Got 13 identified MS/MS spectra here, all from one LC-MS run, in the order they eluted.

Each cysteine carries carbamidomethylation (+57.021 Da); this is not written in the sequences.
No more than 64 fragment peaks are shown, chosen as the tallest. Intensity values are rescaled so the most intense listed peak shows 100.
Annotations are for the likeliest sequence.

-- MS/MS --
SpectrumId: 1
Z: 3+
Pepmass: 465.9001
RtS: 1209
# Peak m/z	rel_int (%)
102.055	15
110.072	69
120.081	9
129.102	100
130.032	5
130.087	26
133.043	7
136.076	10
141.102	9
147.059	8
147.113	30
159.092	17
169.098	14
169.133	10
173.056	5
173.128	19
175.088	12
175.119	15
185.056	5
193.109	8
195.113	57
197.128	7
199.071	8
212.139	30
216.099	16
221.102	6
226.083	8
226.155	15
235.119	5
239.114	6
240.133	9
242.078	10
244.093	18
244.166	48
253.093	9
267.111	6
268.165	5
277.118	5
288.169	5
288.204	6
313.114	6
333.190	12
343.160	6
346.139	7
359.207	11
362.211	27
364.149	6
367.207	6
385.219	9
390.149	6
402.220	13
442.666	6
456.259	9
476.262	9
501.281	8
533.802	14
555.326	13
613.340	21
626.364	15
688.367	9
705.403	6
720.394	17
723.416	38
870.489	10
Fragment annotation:
- y1 +K, 147.113
- y3 +HT, 385.219
- y4 +A, 456.259
- y5 +V, 555.326
- y6 +A, 626.364
- y7 +P, 723.416
- y7^2, 362.211
- b2 +NE, 244.093
- b3 +V, 343.160
- y1-H2O, 129.102
- y1-NH3, 130.087
- y3-H2O, 367.207
- y7-H2O, 705.403
- b2-H2O, 226.083
- a2, 216.099
- int APA, 240.133
- int PAV, 268.165
- int PAVAH, 476.262
- Imm-E, 102.055
- Imm-H, 110.072
Assignment: NEVGDSAPAVAHTK
Estimated confidence: secure, 99%
Chemical formula: C58H94N18O22 | Calculated mass: 1394.6790 Da | Error: -0.4 ppm | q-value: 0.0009

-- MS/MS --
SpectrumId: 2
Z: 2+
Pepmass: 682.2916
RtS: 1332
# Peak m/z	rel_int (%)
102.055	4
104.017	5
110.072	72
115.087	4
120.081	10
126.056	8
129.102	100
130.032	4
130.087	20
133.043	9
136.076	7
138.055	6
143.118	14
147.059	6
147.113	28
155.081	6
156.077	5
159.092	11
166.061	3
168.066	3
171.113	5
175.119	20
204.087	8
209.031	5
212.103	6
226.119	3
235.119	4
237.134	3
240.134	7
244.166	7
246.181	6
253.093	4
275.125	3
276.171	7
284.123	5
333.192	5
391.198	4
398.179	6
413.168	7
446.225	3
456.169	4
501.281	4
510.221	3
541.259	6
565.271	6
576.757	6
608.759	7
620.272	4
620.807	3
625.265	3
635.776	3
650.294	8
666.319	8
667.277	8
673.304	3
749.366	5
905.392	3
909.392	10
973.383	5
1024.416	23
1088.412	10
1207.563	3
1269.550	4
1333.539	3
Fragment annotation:
- y1 +R, 175.119
- y5, 565.271
- y6 +T, 666.319
- y8 +CM[+15.9949], 973.383
- y9 +D, 1088.412
- y10^2 +K, 608.759
- b2 +FK, 276.171
- b3 +D, 391.198
- y7-H2O^2, 398.179
- y8-CH4SO, 909.392
- y9-CH4SO, 1024.416
- y10-CH4SO^2, 576.757
- precursor-CH4SO^2, 650.294
- Imm-F, 120.081
- Imm-C(cam), 133.043
Assignment: FKDCM[+15.9949]TGAFDR
Estimated confidence: probable, 90%
Chemical formula: C57H86N16O19S2 | Calculated mass: 1362.5697 Da | Error: -0.7 ppm | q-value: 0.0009

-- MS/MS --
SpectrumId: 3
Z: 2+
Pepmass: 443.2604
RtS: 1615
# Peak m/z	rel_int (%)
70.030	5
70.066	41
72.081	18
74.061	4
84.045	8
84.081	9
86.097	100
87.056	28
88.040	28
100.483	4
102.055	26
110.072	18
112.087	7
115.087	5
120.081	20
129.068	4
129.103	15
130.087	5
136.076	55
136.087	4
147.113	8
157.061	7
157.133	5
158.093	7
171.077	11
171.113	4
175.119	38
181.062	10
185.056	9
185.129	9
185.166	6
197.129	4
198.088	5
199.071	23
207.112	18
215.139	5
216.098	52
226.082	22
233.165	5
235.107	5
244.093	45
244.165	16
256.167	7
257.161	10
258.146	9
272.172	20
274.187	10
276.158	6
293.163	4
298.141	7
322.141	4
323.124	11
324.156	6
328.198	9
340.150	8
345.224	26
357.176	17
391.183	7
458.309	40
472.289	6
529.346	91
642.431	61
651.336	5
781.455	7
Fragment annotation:
- y1 +R, 175.119
- y2 +V, 274.187
- y3 +A, 345.224
- y4 +L, 458.309
- y5 +A, 529.346
- y6 +L, 642.431
- b2 +NE, 244.093
- b3 +L, 357.176
- y1-NH3, 158.093
- y2-NH3, 257.161
- y3-NH3, 328.198
- b2-H2O, 226.082
- b3-NH3, 340.150
- a1, 87.056
- a2, 216.098
- int LA-CO, 157.133
- int AV, 171.113
- int LA, 185.129
- int ALA, 256.167
- Imm-V, 72.081
- Imm-E-H2O, 84.045
- Imm-L/I, 86.097
- Imm-E, 102.055
- Imm-R-NH3, 112.087
Assignment: NELALAVR
Estimated confidence: secure, 99%
Chemical formula: C38H68N12O12 | Calculated mass: 884.5080 Da | Error: -1.9 ppm | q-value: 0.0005 | Taxon: Trichuris suis

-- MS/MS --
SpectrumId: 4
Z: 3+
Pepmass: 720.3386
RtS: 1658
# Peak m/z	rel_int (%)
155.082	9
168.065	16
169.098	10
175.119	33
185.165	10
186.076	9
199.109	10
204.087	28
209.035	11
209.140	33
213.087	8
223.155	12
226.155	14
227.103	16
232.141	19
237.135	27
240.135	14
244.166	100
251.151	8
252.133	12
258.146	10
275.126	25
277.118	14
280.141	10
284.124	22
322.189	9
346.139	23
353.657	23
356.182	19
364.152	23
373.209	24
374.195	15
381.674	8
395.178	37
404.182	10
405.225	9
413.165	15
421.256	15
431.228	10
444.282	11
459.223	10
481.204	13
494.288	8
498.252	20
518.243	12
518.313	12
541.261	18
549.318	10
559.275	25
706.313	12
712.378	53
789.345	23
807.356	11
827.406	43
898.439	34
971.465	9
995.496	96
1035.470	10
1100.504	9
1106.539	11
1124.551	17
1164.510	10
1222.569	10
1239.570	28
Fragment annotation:
- y1 +R, 175.119
- y3 +FV, 421.256
- y4 +Q, 549.318
- y5 +Y, 712.378
- y6 +D, 827.406
- y7 +A, 898.439
- y8 +P, 995.496
- y8^2, 498.252
- y9 +E, 1124.551
- y10 +D, 1239.570
- b2 +HH, 275.126
- b3 +V, 374.195
- b5 +GQ, 559.275
- b5^2, 280.141
- b6 +M[+15.9949], 706.313
- b6^2, 353.657
- b7 +T, 807.356
- b7^2, 404.182
- b9 +LD, 1035.470
- b9^2, 518.243
- b10 +E, 1164.510
- y9-H2O, 1106.539
- b3-H2O, 356.182
- b5-H2O, 541.261
- b7-H2O, 789.345
- b7-H2O^2, 395.178
- b9-CH4SO, 971.465
- int PA, 169.098
- int EP-CO, 199.109
- int HV-CO, 209.140
- int EP, 227.103
- int HV, 237.135
- int PAD, 284.124
- int DEPA, 413.165
Assignment: HHVGQM[+15.9949]TLDEPADYQFVR
Estimated confidence: secure, 99%
Chemical formula: C94H139N27O30S | Calculated mass: 2157.9902 Da | Error: +1.8 ppm | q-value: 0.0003

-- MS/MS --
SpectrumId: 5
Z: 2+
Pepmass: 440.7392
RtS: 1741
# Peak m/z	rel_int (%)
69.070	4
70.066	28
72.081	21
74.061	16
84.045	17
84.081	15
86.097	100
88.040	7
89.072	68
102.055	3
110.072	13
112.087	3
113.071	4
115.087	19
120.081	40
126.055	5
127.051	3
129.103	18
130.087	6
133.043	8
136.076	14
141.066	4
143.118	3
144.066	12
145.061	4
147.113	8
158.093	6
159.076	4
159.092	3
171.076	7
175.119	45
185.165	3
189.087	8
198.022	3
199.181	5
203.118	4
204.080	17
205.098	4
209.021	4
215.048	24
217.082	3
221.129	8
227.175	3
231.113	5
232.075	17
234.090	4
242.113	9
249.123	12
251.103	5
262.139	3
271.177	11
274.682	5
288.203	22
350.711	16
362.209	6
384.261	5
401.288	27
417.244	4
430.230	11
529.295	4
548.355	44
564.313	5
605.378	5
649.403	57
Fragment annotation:
- y1 +R, 175.119
- y2 +L, 288.203
- y3 +L, 401.288
- y4 +F, 548.355
- y4^2, 274.682
- y5 +T, 649.403
- b2 +AC, 232.075
- y1-NH3, 158.093
- y2-NH3, 271.177
- y3-NH3, 384.261
- a2, 204.080
- int LL-CO, 199.181
- int TF-CO, 221.129
- int LL, 227.175
- int TF-H2O, 231.113
- int TF, 249.123
- int TFL, 362.209
- Imm-T, 74.061
- Imm-L/I, 86.097
- Imm-R-NH3, 112.087
- Imm-F, 120.081
- Imm-C(cam), 133.043
Assignment: ACTFLLR
Estimated confidence: secure, 99%
Chemical formula: C39H65N11O10S | Calculated mass: 879.4637 Da | Error: +0.2 ppm | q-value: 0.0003

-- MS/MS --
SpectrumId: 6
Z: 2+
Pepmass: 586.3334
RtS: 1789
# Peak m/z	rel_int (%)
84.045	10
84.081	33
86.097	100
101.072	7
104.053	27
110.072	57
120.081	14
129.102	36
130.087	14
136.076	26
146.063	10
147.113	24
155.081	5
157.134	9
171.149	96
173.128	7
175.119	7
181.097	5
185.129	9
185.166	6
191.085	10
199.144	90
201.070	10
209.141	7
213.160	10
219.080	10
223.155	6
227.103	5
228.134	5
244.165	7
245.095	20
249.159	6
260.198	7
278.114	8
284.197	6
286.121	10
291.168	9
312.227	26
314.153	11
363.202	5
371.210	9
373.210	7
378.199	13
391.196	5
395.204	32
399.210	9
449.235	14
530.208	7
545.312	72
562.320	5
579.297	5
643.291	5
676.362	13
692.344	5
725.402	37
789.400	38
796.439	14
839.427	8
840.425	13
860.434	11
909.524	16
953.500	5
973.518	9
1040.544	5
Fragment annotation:
- y1 +K, 147.113
- y2 +I, 260.198
- y5 +PGM, 545.312
- y6 +M[+15.9949], 692.344
- y7 +P, 789.400
- y7^2, 395.204
- y8 +A, 860.434
- y9 +L, 973.518
- b2 +VV, 199.144
- b3 +L, 312.227
- y1-H2O, 129.102
- y1-NH3, 130.087
- y7-CH4SO, 725.402
- y7-CH4SO^2, 363.202
- y8-CH4SO, 796.439
- y9-CH4SO, 909.524
- a2, 171.149
- int PG, 155.081
- int LA-CO, 157.134
- int LA, 185.129
- int VL-CO, 185.166
- int VL, 213.160
- int PM[+15.9949], 245.095
- int VLA, 284.197
- int PGM, 286.121
- int PM[+15.9949]PGM, 530.208
- int PM[+15.9949]PGMI, 643.291
- Imm-K-NH3, 84.081
- Imm-L/I, 86.097
- Imm-M, 104.053
Assignment: VVLAPM[+15.9949]PGMIK
Estimated confidence: secure, 98%
Chemical formula: C53H94N12O13S2 | Calculated mass: 1170.6505 Da | Error: +1.5 ppm | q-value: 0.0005
Probable co-eluting peptide: MSLYNIASSGK [z=2] - b2 219.080, y3 291.168, y4 378.199, y5 449.235, y6 562.320, y7 676.362, y8 839.427

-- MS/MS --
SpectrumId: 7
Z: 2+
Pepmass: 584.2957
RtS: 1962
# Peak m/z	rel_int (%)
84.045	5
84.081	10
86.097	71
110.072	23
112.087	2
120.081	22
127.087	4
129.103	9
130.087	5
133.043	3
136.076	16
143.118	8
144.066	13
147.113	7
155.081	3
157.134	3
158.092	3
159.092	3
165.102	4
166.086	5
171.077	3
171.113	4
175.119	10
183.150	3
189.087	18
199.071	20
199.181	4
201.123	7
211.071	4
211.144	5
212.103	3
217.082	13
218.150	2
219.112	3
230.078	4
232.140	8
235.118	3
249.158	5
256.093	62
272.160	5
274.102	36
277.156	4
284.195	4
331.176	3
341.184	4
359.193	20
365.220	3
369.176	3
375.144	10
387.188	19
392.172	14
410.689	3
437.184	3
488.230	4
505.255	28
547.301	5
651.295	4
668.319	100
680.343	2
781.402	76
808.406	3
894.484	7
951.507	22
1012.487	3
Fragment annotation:
- y1 +R, 175.119
- y2 +G, 232.140
- y3 +C, 392.172
- y4 +L, 505.255
- y5 +Y, 668.319
- y6 +I, 781.402
- y7 +L, 894.484
- y8 +G, 951.507
- b2 +DT, 217.082
- b3 +G, 274.102
- b4 +L, 387.188
- y1-NH3, 158.092
- y3-NH3, 375.144
- y4-NH3, 488.230
- y5-NH3, 651.295
- b2-H2O, 199.071
- b3-H2O, 256.093
- b4-H2O, 369.176
- a2, 189.087
- a4, 359.193
- int GL-CO, 143.118
- int GL, 171.113
- int IY-CO, 249.158
- int TGL, 272.160
- int IY, 277.156
- int GLI, 284.195
- int YLC, 437.184
- Imm-L/I, 86.097
- Imm-R-NH3, 112.087
- Imm-C(cam), 133.043
- Imm-Y, 136.076
Assignment: DTGLIYLCGR
Estimated confidence: secure, 99%
Chemical formula: C50H82N14O16S | Calculated mass: 1166.5754 Da | Error: +1.2 ppm | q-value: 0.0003

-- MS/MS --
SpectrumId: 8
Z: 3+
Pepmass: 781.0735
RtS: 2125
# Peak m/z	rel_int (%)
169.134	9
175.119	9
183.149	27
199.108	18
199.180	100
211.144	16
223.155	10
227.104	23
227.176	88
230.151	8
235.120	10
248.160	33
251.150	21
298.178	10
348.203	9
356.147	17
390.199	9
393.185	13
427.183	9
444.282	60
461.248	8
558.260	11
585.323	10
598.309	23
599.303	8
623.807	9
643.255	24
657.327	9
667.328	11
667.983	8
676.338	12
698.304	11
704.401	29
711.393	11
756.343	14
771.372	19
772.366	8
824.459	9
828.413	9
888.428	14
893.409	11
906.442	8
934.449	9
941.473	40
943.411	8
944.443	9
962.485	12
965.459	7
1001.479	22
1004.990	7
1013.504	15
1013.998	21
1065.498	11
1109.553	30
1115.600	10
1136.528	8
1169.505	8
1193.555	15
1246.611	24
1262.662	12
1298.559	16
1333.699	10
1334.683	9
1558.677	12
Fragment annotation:
- y2 +TK, 248.160
- y4 +PV, 444.282
- y6 +PY, 704.401
- y8 +EE, 962.485
- y9 +F, 1109.553
- y10 +H, 1246.611
- y10^2, 623.807
- y15^2, 888.428
- y17^2 +PE, 1001.479
- y17^3, 667.983
- b2 +II, 227.176
- y2-H2O, 230.151
- y16-NH3^2, 944.443
- a2, 199.180
- int LP-CO, 183.149
- int PE-CO, 199.108
- int LP, 211.144
- int IH-CO, 223.155
- int PE, 227.104
- int IH, 251.150
- int PVT, 298.178
- int PEE, 356.147
- int PEEA, 427.183
- int PEEATD, 643.255
Assignment: IILPEEATDIHFEEPYPVTK
Estimated confidence: probable, 90%
Chemical formula: C109H165N23O34 | Calculated mass: 2340.1889 Da | Error: +4.2 ppm | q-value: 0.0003 | Taxon: Trichuris suis

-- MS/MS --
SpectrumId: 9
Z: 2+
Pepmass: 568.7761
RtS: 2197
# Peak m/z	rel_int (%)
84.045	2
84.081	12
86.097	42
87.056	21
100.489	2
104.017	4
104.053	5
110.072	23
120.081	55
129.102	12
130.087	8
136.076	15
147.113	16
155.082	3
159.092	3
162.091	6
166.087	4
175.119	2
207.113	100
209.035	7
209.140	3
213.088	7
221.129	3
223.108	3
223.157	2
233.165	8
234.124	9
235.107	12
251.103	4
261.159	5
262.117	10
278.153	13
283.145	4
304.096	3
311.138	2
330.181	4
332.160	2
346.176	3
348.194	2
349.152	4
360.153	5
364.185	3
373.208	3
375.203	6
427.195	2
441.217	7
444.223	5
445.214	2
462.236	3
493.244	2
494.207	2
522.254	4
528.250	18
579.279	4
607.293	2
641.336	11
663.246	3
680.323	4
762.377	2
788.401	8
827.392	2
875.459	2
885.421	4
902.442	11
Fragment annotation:
- y1 +K, 147.113
- y2 +M, 278.153
- y3 +Y, 441.217
- y4 +S, 528.250
- y5 +L, 641.336
- y6 +F, 788.401
- y7 +N, 902.442
- b2 +SF, 235.107
- b3 +N, 349.152
- y1-H2O, 129.102
- y1-NH3, 130.087
- y7-NH3, 885.421
- a2, 207.113
- int SY-CO, 223.108
- int FL-CO, 233.165
- int FN-CO, 234.124
- int SY, 251.103
- int FL, 261.159
- int FN, 262.117
- int FLS-H2O, 330.181
- int LSY-H2O, 346.176
- int FLS, 348.194
- int LSY, 364.185
- int NFL, 375.203
- int NFLS, 462.236
- Imm-K-NH3, 84.081
- Imm-L/I, 86.097
- Imm-N, 87.056
- Imm-M, 104.053
- Imm-F, 120.081
- Imm-Y, 136.076
Assignment: SFNFLSYMK
Estimated confidence: secure, 99%
Chemical formula: C54H77N11O14S | Calculated mass: 1135.5372 Da | Error: +0.4 ppm | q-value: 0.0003 | Taxon: Trichuris suis

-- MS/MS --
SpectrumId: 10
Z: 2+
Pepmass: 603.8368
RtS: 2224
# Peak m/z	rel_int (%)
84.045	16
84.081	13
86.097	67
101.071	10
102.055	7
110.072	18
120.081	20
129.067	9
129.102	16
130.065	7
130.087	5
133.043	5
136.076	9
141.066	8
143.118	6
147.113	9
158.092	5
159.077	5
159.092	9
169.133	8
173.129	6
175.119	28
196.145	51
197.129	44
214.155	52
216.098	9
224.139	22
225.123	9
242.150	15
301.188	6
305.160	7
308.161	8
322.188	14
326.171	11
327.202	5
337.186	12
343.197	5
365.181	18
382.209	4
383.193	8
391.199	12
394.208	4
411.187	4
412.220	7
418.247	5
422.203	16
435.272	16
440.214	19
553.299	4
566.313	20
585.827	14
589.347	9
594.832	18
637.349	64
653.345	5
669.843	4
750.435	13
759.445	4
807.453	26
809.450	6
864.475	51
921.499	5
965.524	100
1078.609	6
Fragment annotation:
- y1 +R, 175.119
- y2 +F, 322.188
- y3 +L, 435.272
- y4 +M, 566.313
- y5 +A, 637.349
- y6 +I, 750.435
- y7 +G, 807.453
- y8 +G, 864.475
- y9 +T, 965.524
- y10 +L, 1078.609
- b2 +QL, 242.150
- b3 +T, 343.197
- y1-NH3, 158.092
- y2-NH3, 305.160
- y3-NH3, 418.247
- b2-H2O, 224.139
- b2-NH3, 225.123
- b3-NH3, 326.171
- b4-H2O, 382.209
- b4-NH3, 383.193
- b5-NH3, 440.214
- b6-NH3, 553.299
- a1, 101.071
- a2, 214.155
- precursor-H2O^2, 594.832
- int TG-H2O, 141.066
- int TG, 159.077
- int TGG, 216.098
- Imm-Q-NH3, 84.045
- Imm-L/I, 86.097
- Imm-F, 120.081
Assignment: QLTGGIAMLFR
Estimated confidence: secure, 99%
Chemical formula: C54H91N15O14S | Calculated mass: 1205.6591 Da | Error: -0.0 ppm | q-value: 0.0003

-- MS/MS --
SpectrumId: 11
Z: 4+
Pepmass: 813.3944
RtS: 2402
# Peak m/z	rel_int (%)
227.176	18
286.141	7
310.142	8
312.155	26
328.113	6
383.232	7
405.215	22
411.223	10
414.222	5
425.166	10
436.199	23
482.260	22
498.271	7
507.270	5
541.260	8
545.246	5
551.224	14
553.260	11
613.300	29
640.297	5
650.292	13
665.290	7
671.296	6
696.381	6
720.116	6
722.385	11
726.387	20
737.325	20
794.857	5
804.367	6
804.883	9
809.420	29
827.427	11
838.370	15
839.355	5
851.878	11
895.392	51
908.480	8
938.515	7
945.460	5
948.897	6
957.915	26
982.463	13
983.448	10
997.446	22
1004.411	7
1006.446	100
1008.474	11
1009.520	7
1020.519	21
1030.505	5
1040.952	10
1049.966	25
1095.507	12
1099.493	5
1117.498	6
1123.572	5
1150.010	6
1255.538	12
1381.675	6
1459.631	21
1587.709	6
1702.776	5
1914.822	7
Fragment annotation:
- y3 +CTR, 436.199
- y4 +D, 551.224
- y5 +V, 650.292
- y6 +S, 737.325
- y7 +T, 838.370
- y8 +G, 895.392
- y9 +L, 1008.474
- y10 +S, 1095.507
- y11 +C, 1255.538
- y13 +GF, 1459.631
- y14 +K, 1587.709
- y15^2 +D, 851.878
- y17 +PD, 1914.822
- y17^2, 957.915
- y18^2 +P, 1006.446
- y18^3, 671.296
- y19^2 +S, 1049.966
- y20^2 +V, 1099.493
- y21^2 +T, 1150.010
- b2 +II, 227.176
- y18-H2O^2, 997.446
- y19-H2O^2, 1040.952
- int DVA, 286.141
- int PPD, 310.142
- int PVD, 312.155
- int PDD, 328.113
- int PVDV, 411.223
- int PPDD, 425.166
- int PVDVA, 482.260
- int PPDDK, 553.260
- int PVDVAM, 613.300
Assignment: IIPVDVAMLTVSPPDDKGFCSLGTSVDCTR
Estimated confidence: probable, 90%
Chemical formula: C139H228N36O47S3 | Calculated mass: 3249.5720 Da | Error: -7.2 ppm | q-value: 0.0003 | Taxon: Trichuris suis

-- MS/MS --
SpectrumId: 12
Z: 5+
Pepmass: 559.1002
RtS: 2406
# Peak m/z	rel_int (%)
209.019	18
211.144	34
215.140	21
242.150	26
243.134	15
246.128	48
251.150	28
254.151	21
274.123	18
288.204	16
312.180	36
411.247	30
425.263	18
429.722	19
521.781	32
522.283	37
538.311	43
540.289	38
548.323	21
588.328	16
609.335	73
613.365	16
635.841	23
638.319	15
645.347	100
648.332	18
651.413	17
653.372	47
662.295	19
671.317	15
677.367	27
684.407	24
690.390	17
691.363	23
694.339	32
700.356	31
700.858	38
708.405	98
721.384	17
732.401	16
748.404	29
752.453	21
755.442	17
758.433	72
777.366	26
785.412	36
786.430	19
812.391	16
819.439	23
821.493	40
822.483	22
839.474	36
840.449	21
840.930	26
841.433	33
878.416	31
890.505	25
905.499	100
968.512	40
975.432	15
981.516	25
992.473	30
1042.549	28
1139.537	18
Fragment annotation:
- y2 +HR, 312.180
- y3 +L, 425.263
- y4 +Y, 588.328
- y5 +G, 645.347
- y6 +I, 758.433
- y7 +F, 905.499
- y8 +H, 1042.549
- y8^2, 521.781
- y10^2 +DL, 635.841
- y11^2 +E, 700.356
- y13^2 +GL, 785.412
- b6, 609.335
- b7 +V, 708.405
- b8 +L, 821.493
- b8^2, 411.247
- b9 +C, 981.516
- y11-H2O^2, 691.363
- y14-H2O^2, 840.449
- y14-NH3^2, 840.930
- b7-H2O, 690.390
- int LQ, 242.150
- int LE, 243.134
- int LC-CO, 246.128
- int IH, 251.150
- int LC, 274.123
- y8^2+i, 522.283
- y11^2+i, 700.858
- y14-NH3^2+i, 841.433
Assignment: SSIHLAVLCLQGLEDLHFIGYLHR
Estimated confidence: secure, 99%
Chemical formula: C127H199N35O34S | Calculated mass: 2790.4639 Da | Error: +0.2 ppm | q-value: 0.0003 | Taxon: Trichuris suis
Probable co-eluting peptide: LTTNVKPLVWIESVIEVHR [z=4] - b2 215.140, y4 540.289, y5 653.372, y7 839.474, y8 968.512

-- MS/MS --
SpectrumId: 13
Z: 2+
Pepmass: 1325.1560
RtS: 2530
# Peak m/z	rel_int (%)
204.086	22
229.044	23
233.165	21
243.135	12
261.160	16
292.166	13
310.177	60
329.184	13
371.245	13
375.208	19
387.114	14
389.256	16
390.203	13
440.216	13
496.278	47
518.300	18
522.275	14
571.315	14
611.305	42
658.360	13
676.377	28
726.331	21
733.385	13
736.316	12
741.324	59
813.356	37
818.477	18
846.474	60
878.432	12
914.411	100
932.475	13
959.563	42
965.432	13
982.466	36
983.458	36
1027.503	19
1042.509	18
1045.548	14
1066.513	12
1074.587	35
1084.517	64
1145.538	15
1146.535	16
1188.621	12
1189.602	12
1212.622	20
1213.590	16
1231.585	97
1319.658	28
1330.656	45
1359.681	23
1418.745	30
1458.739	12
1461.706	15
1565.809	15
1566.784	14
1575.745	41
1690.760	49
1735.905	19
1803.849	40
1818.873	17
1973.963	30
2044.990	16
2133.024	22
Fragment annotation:
- y2 +YK, 310.177
- y4 +SV, 496.278
- y5 +D, 611.305
- y6 +D, 726.331
- y7 +S, 813.356
- y8 +T, 914.411
- y9 +I, 1027.503
- y10 +G, 1084.517
- y11 +F, 1231.585
- y12 +V, 1330.656
- y13 +M, 1461.706
- y14 +N, 1575.745
- y15 +D, 1690.760
- y16 +I, 1803.849
- y18 +GL, 1973.963
- y19 +A, 2044.990
- y20^2 +S, 1066.513
- b3 +KFL, 389.256
- b4 +E, 518.300
- b6 +SA, 676.377
- b7 +G, 733.385
- b8 +L, 846.474
- b9 +I, 959.563
- b10 +D, 1074.587
- b11 +N, 1188.621
- b12 +M, 1319.658
- b13 +V, 1418.745
- b14 +F, 1565.809
- b16 +GI, 1735.905
- y2-H2O, 292.166
- y11-H2O, 1213.590
- b3-H2O, 371.245
- b6-H2O, 658.360
- a8, 818.477
- int FL-CO, 233.165
- int LE, 243.135
- int FL, 261.160
- int SAGL, 329.184
- int FLE, 390.203
Assignment: KFLESAGLIDNMVFGITSDDSVYK
Estimated confidence: secure, 99%
Chemical formula: C119H185N27O39S | Calculated mass: 2648.3044 Da | Error: -2.6 ppm | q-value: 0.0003 | Taxon: Trichuris suis

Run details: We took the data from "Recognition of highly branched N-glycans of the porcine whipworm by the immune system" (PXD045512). Derived from Trichuris suis. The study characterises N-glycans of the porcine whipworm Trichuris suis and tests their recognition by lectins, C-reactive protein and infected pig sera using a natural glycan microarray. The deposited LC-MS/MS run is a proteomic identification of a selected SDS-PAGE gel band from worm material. Cleaved with trypsin. Instrument of acquisition: Q Exactive.